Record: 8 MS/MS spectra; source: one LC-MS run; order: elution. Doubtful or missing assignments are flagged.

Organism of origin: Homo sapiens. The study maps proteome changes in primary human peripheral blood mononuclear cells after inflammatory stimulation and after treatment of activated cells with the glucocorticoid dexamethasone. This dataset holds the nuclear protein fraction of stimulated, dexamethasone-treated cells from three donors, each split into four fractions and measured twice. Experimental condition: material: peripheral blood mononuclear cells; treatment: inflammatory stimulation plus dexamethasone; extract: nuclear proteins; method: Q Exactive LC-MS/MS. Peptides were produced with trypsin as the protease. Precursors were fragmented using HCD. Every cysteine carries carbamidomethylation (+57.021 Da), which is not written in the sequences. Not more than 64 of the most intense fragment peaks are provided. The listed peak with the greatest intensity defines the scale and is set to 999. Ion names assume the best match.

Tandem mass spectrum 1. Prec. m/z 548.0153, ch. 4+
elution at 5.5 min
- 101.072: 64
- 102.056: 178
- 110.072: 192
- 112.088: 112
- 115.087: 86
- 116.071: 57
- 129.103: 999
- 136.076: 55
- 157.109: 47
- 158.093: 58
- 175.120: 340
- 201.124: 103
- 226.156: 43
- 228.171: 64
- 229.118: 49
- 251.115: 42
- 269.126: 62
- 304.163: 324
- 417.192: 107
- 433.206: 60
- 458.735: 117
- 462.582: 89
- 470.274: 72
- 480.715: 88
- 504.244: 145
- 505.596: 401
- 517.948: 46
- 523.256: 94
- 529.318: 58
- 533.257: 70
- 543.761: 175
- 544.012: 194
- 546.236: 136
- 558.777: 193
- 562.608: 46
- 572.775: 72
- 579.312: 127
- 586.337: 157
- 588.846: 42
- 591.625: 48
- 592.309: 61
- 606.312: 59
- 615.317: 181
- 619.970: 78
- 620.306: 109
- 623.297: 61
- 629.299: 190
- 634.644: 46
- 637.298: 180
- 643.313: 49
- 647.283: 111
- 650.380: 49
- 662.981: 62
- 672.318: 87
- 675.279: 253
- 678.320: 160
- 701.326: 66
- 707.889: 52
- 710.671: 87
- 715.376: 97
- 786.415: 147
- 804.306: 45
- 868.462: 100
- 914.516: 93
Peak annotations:
y_1 +R: 175.12
y_2 +E: 304.16
y_3 +E: 433.21
y_4 +A: 504.24
y_7++ +QQR: 458.74
y_8++ +E: 523.26
y_9++ +A: 558.78
y_10++ +L: 615.32
y_11+++ +R: 462.58
y_12+++ +E: 505.60
y_14+++ +EE: 591.63
y_15+++ +E: 634.64
y_16+++ +M: 678.32
b_3 +RME: 417.19
b_4 +E: 546.24
b_5 +E: 675.28
b_7++ +ER: 480.72
b_9++ +LA: 572.78
b_10++ +E: 637.30
b_11++ +Q: 701.33
b_13+++ +QR: 562.61
b_15+++ +AE: 629.30
b_16+++ +E: 672.32
y_1-H2O: 157.11
y_1-NH3: 158.09
y_5-NH3: 643.31
y_10-H2O++: 606.31
a_5: 647.28
precursor-NH3++++: 543.76
int(ERLA): 470.27
immonium Q: 101.07
immonium E: 102.06
immonium R-NH3: 112.09
precursor-NH3++++ M+1: 544.01
Hits:
1. RMEEEERLAEQQRAEER: 99%

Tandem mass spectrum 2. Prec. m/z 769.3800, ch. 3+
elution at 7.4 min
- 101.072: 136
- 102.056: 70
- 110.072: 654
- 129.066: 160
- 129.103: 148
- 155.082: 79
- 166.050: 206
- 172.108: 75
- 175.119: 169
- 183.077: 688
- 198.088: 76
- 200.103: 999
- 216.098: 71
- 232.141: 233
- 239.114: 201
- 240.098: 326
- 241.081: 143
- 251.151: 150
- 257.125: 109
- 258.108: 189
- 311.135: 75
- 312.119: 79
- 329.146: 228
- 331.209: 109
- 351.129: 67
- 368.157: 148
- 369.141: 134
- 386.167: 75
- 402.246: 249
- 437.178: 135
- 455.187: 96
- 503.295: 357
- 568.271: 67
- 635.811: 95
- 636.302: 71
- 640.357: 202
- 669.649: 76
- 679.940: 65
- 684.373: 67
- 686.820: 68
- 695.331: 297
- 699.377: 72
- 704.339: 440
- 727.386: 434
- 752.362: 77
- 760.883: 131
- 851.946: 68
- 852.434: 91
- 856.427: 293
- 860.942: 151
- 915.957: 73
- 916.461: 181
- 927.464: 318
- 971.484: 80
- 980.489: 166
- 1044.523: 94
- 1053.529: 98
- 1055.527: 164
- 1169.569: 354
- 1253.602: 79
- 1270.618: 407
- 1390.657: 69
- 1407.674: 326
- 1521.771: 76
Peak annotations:
y_1 +R: 175.12
y_2 +G: 232.14
y_3 +V: 331.21
y_4 +A: 402.25
y_5 +T: 503.30
y_6 +H: 640.36
y_7 +S: 727.39
y_8 +E: 856.43
y_9 +A: 927.46
y_10 +Q: 1055.53
y_11 +N: 1169.57
y_12 +T: 1270.62
y_12++: 635.81
y_13 +H: 1407.67
y_13++: 704.34
y_14++ +I: 760.88
y_16++ +SL: 860.94
y_19++ +EQQ: 1053.53
b_2 +AQ: 200.10
b_3 +E: 329.15
y_13-NH3: 1390.66
y_13-H2O++: 695.33
y_16-NH3++: 852.43
y_17-H2O++: 915.96
y_17-NH3++: 916.46
y_18-NH3++: 980.49
y_19-H2O++: 1044.52
b_2-NH3: 183.08
b_3-H2O: 311.14
b_3-NH3: 312.12
a_2: 172.11
int(QS-H2O): 198.09
int(QS): 216.10
int(HT): 239.11
int(QE-H2O): 240.10
int(IH): 251.15
int(QQ): 257.13
int(QE): 258.11
int(QEQ-H2O): 368.16
int(QEQ): 386.17
int(ESHT): 455.19
immonium Q: 101.07
immonium E: 102.06
immonium H: 110.07
Hits:
1. AQEQQSLIHTNQAESHTAVGR at M+1: 90%

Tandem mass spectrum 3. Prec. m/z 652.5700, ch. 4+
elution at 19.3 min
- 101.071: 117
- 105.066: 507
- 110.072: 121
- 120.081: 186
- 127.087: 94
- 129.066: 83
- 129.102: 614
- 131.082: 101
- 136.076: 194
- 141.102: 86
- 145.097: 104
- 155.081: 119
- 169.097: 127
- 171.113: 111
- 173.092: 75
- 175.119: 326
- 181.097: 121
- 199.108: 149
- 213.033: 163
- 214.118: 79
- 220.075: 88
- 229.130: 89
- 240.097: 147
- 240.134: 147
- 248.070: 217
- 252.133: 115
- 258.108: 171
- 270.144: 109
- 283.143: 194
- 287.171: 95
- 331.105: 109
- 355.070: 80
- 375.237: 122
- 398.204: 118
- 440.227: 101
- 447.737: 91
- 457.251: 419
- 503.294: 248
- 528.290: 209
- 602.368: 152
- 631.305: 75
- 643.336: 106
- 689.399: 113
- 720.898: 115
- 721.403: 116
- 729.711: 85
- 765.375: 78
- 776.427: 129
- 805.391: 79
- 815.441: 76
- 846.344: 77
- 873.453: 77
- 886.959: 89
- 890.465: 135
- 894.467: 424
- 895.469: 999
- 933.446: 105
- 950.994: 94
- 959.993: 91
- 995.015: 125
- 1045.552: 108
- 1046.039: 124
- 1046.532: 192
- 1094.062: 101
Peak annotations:
y_1 +R: 175.12
y_4 +PGQ: 457.25
y_4++: 229.13
y_5 +A: 528.29
y_8 +SSL: 815.44
y_14++: 720.90
y_17++ +PHD: 895.47
y_18++ +Q(deam): 959.99
y_20++ +TA: 1046.04
b_2 +SC: 248.07
y_4-NH3: 440.23
y_17-NH3++: 886.96
y_18-H2O++: 950.99
b_3-H2O: 331.11
a_2: 220.08
int(TAP-H2O): 252.13
int(TAP): 270.14
int(PGQ): 283.14
immonium Q: 101.07
immonium H: 110.07
y_14++ M+1: 721.40
y_20++ M+1: 1046.53
Hits:
1. SCTAPTAQ(deam)PHDRPLTASSSLAPGQR: 75%
2. SCTAPTAQPHDRPLTASSSLAPGQR at M+1: 10%

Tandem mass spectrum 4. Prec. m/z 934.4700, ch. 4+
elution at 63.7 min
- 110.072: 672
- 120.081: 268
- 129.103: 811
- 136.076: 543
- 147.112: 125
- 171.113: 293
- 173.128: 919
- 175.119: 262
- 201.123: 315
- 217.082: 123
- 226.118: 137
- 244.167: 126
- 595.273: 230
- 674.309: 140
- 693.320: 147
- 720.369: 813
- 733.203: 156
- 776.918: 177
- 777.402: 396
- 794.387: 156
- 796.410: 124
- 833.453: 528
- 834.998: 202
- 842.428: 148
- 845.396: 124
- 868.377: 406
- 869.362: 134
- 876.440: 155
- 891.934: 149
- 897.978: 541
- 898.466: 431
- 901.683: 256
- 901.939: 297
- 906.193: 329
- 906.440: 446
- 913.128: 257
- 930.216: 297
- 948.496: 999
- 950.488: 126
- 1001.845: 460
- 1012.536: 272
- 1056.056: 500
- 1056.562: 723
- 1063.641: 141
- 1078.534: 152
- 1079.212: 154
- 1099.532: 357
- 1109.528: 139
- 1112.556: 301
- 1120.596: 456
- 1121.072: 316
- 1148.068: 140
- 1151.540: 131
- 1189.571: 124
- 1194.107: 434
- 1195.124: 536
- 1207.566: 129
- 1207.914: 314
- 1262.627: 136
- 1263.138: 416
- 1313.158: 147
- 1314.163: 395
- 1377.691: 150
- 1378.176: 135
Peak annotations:
y_1 +R: 175.12
y_7: 794.39
y_10 +PHA: 1099.53
y_13++ +PSR: 720.37
y_14++ +L: 776.92
y_15++ +L: 833.45
y_16++ +E: 897.98
y_17++ +T: 948.50
y_18++ +K: 1012.54
y_19++ +S: 1056.06
y_20++ +E: 1120.60
y_21++ +F: 1194.11
y_21+++: 796.41
y_22++ +H: 1262.63
y_23++ +T: 1313.16
y_26+++ +HIQ: 1001.85
y_28+++ +TE: 1078.53
b_2 +IG: 171.11
b_9: 868.38
b_11 +IQ: 1109.53
b_13++ +TH: 674.31
b_21++: 1148.07
int(DT): 217.08
immonium H: 110.07
immonium F: 120.08
y_19++ M+1: 1056.56
y_22++ M+1: 1263.14
Hits:
1. IGGGDTTEHIQTHFESKTELLPSRPHAPCPPAPR at M+1: 90%

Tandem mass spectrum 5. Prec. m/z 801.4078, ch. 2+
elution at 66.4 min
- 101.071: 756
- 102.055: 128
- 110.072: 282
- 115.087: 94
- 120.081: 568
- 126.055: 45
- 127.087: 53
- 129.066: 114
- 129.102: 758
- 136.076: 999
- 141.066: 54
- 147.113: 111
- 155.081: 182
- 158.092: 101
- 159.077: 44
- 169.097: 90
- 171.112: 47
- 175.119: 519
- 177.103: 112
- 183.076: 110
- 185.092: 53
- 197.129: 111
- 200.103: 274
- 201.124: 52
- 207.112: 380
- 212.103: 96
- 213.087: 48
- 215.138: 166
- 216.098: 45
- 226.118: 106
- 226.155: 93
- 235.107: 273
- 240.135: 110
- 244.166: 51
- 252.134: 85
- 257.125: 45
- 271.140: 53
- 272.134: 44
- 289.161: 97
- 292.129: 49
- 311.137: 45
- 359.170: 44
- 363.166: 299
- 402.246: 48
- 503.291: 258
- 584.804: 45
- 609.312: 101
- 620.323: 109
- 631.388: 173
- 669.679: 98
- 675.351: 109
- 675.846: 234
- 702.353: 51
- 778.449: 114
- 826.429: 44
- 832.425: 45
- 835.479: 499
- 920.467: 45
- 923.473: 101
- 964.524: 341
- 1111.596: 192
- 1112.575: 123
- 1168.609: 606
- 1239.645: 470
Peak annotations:
y_1 +R: 175.12
y_2 +N: 289.16
y_3 +L: 402.25
y_4 +T: 503.29
y_5 +K: 631.39
y_6 +F: 778.45
y_7 +G: 835.48
y_8 +E: 964.52
y_9 +F: 1111.60
y_10 +G: 1168.61
y_10++: 584.80
y_11 +A: 1239.65
y_11++: 620.32
b_2 +YA: 235.11
b_3 +Q: 363.17
y_1-NH3: 158.09
y_2-NH3: 272.13
y_12-H2O++: 675.35
y_12-NH3++: 675.85
a_2: 207.11
int(AG): 129.07
int(TL-H2O): 197.13
int(AQ): 200.10
int(TL): 215.14
int(QAG): 257.13
int(AQA): 271.14
immonium Q: 101.07
immonium E: 102.06
immonium F: 120.08
immonium Y: 136.08
Hits:
1. YAQAGFEGFKTLNR: 99%

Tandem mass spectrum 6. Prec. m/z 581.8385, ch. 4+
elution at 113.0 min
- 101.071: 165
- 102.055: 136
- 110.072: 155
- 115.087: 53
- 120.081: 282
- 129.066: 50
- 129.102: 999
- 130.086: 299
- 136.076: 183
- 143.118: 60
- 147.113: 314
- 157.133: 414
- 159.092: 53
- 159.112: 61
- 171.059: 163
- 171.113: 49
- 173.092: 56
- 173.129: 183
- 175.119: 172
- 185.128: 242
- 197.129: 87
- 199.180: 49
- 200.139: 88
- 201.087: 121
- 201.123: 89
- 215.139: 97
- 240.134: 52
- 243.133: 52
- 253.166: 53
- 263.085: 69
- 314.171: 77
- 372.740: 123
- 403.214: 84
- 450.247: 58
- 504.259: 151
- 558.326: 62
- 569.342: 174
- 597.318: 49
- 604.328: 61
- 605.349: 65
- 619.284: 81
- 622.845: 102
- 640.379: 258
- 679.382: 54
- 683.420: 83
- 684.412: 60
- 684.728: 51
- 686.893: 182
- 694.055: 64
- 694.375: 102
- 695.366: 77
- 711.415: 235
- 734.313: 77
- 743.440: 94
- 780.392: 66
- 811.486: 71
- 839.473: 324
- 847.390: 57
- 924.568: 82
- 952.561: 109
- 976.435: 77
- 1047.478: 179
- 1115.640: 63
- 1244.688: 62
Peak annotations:
y_1 +K: 147.11
y_6++: 372.74
y_9 +LEE: 1115.64
y_9++: 558.33
y_10 +E: 1244.69
y_10++: 622.85
y_11++ +K: 686.89
y_12++ +I: 743.44
b_5: 569.34
b_6 +A: 640.38
b_7 +A: 711.42
b_8 +Q: 839.47
b_9 +I: 952.56
b_11++ +KE: 605.35
y_1-H2O: 129.10
y_1-NH3: 130.09
b_2-NH3: 253.17
a_7: 683.42
a_9: 924.57
int(LEA): 314.17
immonium Q: 101.07
immonium E: 102.06
Hits:
1. LRGLEAAQIKELEELRQTVK: 90%

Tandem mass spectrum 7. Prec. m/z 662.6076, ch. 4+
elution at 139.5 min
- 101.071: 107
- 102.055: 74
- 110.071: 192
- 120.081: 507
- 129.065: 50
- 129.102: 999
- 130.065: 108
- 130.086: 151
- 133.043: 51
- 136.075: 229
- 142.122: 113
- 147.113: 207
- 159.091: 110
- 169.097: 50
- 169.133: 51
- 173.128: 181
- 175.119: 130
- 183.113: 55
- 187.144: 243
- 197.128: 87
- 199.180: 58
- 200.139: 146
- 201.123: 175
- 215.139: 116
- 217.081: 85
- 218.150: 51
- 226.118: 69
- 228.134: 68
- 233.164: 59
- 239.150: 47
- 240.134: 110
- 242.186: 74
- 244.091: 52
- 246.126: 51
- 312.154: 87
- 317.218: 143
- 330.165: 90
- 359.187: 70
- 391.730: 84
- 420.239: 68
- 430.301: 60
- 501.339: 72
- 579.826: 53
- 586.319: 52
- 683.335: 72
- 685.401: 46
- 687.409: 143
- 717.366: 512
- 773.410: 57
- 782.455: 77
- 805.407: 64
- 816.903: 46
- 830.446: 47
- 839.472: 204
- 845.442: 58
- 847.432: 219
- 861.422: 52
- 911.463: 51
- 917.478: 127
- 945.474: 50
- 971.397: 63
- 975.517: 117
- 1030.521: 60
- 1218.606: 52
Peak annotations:
y_1 +K: 147.11
y_3 +GL: 317.22
y_4 +L: 430.30
y_5 +A: 501.34
y_7 +GE: 687.41
y_8 +C: 847.43
y_9 +K: 975.52
y_11 +NE: 1218.61
y_12++ +F: 683.34
y_15++ +ENL: 861.42
y_20+++: 773.41
y_22+++ +TD: 845.44
b_2 +IT: 215.14
b_3 +D: 330.17
y_1-H2O: 129.10
y_1-NH3: 130.09
y_2-H2O: 242.19
y_18-NH3++: 1030.52
b_2-H2O: 197.13
b_3-H2O: 312.15
a_2: 187.14
immonium Q: 101.07
immonium E: 102.06
immonium F: 120.08
immonium C(cam): 133.04
Hits:
1. ITDLKQKVENLFNEKCGEALGLK: 99%

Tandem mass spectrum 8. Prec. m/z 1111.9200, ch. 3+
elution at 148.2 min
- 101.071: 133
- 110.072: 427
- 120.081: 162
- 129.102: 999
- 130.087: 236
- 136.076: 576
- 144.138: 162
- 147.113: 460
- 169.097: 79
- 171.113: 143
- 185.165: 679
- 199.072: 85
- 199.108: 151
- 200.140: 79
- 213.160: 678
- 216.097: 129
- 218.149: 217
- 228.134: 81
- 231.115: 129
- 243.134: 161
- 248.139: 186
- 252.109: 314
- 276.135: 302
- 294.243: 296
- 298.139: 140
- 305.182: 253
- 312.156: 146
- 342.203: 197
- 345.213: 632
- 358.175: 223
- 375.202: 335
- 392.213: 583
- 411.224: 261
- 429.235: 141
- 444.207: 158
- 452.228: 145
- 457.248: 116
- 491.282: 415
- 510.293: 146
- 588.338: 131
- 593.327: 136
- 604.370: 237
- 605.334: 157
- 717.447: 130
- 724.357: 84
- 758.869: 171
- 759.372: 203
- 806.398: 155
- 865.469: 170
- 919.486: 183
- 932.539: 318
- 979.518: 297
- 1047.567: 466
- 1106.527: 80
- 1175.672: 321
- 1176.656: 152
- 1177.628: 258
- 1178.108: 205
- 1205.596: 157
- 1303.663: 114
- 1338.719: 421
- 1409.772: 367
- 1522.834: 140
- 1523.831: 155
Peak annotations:
y_1 +K: 147.11
y_2 +A: 218.15
y_3 +S: 305.18
y_4 +S: 392.21
y_5 +V: 491.28
y_6 +I: 604.37
y_7 +L: 717.45
y_9 +SQ: 932.54
y_10 +D: 1047.57
y_11 +K: 1175.67
y_11++: 588.34
y_12 +Y: 1338.72
y_13 +A: 1409.77
y_14 +I: 1522.83
y_21++: 1177.63
b_2 +VL: 213.16
b_3 +E: 342.20
b_4 +S: 429.24
b_8: 865.47
b_9 +N: 979.52
b_11 +PE: 1205.60
b_13++ +NQ: 724.36
y_1-H2O: 129.10
y_1-NH3: 130.09
y_2-H2O: 200.14
b_4-H2O: 411.22
b_5-H2O: 510.29
b_14-H2O++: 758.87
b_14-NH3++: 759.37
a_2: 185.17
int(QS): 216.10
int(LE): 243.13
int(HN): 252.11
int(DSQL): 444.21
int(TVHN): 452.23
immonium Q: 101.07
immonium H: 110.07
immonium Y: 136.08
y_14 M+1: 1523.83
Hits:
1. VLESVTVHNPENQSYLIAYKDSQLIVSSAK at M+1: 90%